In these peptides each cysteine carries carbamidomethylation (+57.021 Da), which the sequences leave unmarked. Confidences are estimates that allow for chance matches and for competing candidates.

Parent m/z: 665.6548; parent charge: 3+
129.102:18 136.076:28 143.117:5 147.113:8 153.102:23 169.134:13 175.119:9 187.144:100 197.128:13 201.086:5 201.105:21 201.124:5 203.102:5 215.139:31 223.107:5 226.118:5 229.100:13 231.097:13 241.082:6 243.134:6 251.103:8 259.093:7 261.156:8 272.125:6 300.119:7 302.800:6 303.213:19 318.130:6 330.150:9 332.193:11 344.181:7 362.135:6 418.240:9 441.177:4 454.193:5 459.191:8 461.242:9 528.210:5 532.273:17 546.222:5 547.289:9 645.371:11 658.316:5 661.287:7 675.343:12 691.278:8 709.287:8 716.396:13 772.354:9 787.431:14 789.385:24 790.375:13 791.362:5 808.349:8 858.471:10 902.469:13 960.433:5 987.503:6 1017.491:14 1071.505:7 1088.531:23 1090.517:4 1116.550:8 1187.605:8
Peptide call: VPMTESYVADINQEDRK [99%]
Monoisotopic mass: 1993.9415 Da | Precursor error: +0.5 ppm | Intensity explained: 39% | Bonds covered: 11 of 16 | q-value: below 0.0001 | Protein match: Lipoprotein (PMI3448, B4F2L5) | Species: Proteus mirabilis | Observed mass: 1993.943 Da | Order not fixed by the main ion series: V1-P2, M3-Y7
Peak annotations: 136.076 -> Y immonium, 789.385 -> y6, 1088.531 -> y9, 303.213 -> y2, 129.102 -> y1-H2O, 1017.491 -> y8, 169.134 -> a2, 902.469 -> y7, 197.128 -> b2, 675.343 -> y5, 547.289 -> y4, 418.240 -> y3, 772.354 -> y6-NH3, 330.150 -> internal PMT, 459.191 -> internal PMTE, 147.113 -> y1, 709.287 -> internal PMTESY, 808.349 -> b7, 1187.605 -> y10, 300.119 -> internal TES-H2O, 1071.505 -> y9-NH3, 318.130 -> internal TES, 362.135 -> internal MTE, 546.222 -> internal PMTES, 658.316 -> y5-NH3
Probably co-isolated: TLEEAAALAEANK/2 at m/z 665.85, with 215.139 -> b2, 261.156 -> y2, 332.193 -> y3, 344.181 -> b3, 532.273 -> y5, 716.396 -> y7, 787.431 -> y8, 858.471 -> y9, 987.503 -> y10, 1116.550 -> y11

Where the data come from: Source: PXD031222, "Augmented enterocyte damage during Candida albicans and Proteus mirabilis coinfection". The study covers Candida albicans and Proteus mirabilis HI4320. Sample details: strain: HI4320; medium: KBM cell culture medium; treatment: none (unconditioned medium); time: 5 h. Cleaved with trypsin. Instrument | Q Exactive HF.